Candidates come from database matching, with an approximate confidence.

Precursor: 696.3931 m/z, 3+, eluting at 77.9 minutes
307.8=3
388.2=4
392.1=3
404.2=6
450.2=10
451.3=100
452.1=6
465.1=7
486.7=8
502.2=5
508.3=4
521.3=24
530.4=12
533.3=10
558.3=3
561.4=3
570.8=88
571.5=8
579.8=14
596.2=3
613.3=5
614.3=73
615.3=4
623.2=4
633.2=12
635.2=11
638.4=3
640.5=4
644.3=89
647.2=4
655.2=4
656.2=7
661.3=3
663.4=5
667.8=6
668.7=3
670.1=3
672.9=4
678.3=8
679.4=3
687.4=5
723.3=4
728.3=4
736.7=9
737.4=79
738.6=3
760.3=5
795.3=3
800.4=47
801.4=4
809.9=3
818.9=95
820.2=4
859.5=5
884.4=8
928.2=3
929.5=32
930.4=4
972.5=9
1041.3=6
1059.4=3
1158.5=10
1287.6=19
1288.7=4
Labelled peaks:
b1: 404.2
y1: 451.3
y1 M+1: 452.1
b7(2+): 486.7
b8-18(2+): 521.3
b8(2+): 530.4
y6(2+): 558.3
b9-18(2+): 570.8
b9(2+): 579.8
y2: 614.3
b10-18(2+): 635.2
b10(2+): 644.3
b11(2+): 737.4
y3: 800.4
y3 M+1: 801.4
b12(2+): 818.9
b6: 859.5
y4: 929.5
y4 M+1: 930.4
b7: 972.5
b9: 1158.5
b10: 1287.6
b10 M+1: 1288.7
Peptide candidates:
* (tmtpro)-VAGTPELSVEWYK(tmtpro)	almost certain
PTMs: a TMTpro tag on the N-terminus and a TMTpro tag on K13
Chemical formula: C85[13C]14H153N17[15N]4O27
Calculated monoisotopic mass: 2086.1596 Da
Precursor error: -1.0 ppm
Share of listed intensity explained: 79%
Species: Homo sapiens

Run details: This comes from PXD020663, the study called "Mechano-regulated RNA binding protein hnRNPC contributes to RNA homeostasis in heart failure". The sample is from Homo sapiens. Protease for the digest: trypsin. Run on Orbitrap Fusion Lumos, fragmented with CID. Expect fragment mass errors of up to 0.5 m/z.